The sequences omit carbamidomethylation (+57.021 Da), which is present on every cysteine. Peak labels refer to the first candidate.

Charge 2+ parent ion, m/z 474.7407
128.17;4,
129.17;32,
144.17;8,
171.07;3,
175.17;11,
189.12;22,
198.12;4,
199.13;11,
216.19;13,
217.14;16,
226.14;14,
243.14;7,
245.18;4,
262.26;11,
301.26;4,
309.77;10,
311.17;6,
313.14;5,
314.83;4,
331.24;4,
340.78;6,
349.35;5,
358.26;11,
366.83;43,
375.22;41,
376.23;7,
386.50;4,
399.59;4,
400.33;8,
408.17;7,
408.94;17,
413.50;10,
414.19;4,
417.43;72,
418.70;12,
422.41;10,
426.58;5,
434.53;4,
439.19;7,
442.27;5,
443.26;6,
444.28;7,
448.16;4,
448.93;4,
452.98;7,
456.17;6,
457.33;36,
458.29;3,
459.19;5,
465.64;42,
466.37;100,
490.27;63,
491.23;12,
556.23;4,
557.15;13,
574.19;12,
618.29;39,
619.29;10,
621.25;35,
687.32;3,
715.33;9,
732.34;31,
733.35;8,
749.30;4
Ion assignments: y1 175.17 | a2 189.12 | b2-H2O 199.13 | b2 217.14 | y2-NH3 245.18 | y2 262.26 | y5^2 309.77 | b3-H2O 313.14 | b3 331.24 | y6^2 366.83 | y3 375.22 | y3 M+1 376.23 | y7^2 417.43 | b4-NH3 442.27 | b4 459.19 | precursor-H2O^2 465.64 | y4 490.27 | y4 M+1 491.23 | b5-H2O 556.23 | b5-NH3 557.15 | b5 574.19 | y5 618.29 | y5 M+1 619.29 | b6 687.32 | y6-NH3 715.33 | y6 732.34 | y6 M+1 733.35
Putative peptide: DTNKDISR, near certain, 99%
PTMs: none
Error: -0.4 ppm
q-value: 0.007
Order not shown by the fragments: none

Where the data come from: Protein cleavage by trypsin. Fragment ions were generated by HCD. Fragment tolerance: 0.5 m/z.